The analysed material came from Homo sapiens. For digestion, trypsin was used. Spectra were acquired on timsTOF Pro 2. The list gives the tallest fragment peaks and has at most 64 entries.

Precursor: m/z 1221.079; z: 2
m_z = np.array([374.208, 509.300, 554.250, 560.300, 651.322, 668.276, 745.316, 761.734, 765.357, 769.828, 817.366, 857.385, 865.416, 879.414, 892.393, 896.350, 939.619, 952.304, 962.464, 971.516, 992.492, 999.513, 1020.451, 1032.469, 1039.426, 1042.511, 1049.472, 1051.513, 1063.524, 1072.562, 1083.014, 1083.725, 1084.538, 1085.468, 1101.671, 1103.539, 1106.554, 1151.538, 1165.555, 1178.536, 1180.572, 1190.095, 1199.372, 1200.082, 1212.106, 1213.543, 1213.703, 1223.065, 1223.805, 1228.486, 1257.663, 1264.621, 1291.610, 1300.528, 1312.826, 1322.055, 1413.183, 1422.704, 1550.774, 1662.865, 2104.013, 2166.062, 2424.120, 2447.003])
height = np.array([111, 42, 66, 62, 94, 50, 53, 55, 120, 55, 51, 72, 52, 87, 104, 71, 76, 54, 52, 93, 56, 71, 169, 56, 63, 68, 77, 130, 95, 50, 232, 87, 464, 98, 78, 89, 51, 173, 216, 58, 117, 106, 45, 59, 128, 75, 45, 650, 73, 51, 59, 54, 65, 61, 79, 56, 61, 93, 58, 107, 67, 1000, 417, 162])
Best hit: IYPEEM(+15.99)IQTGISAIDGM(+15.99)NSIAR
Estimated confidence: 90%
Monoisotopic mass: 2440.1614 Da | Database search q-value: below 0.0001 | From protein: V-type proton ATPase subunit B, brain isoform (ATP6V1B2, P21281) | Protein positions: 164-185 | Protein's organism: Homo sapiens | Observed mass: 2440.143 Da | Residues whose order the peaks leave open: I1-Y2, E4-M6, I7-Q8, T9-G10, D15-R22
Labelled peaks:
374.21 b3
879.41 y8
992.49 y9
1020.45 b8
1063.52 y10
1083.01 y20(2+)
1178.54 b10
1212.11 parent-18(2+)
1291.61 b11
1662.87 y16